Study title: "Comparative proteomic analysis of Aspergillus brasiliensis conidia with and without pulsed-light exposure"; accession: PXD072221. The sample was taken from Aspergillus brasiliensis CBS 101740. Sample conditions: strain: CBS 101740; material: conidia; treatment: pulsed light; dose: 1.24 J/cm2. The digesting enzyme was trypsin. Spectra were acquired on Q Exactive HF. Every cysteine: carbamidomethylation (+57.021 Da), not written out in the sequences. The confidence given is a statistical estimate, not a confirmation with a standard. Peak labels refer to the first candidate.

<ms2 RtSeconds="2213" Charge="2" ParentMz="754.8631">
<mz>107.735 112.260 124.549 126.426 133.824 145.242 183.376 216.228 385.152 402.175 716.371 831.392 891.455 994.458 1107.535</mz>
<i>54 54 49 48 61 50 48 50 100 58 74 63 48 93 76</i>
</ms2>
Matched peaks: 716.37 is y7, 831.39 is y8, 994.46 is y9, 1107.54 is y10, 402.18 is b3, 385.15 is b3-NH3
Ranked matches:
  QCLLYDSTAPNAR - 0.90
Elemental formula: C63H101N19O22S
Calculated mass: 1507.7089 Da
Error: +1.8 ppm
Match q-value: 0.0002
Protein's organism: Aspergillus brasiliensis
Precursor neutral mass: 1507.712 Da
Residues the ladder does not order: Q1-L3, S7-R13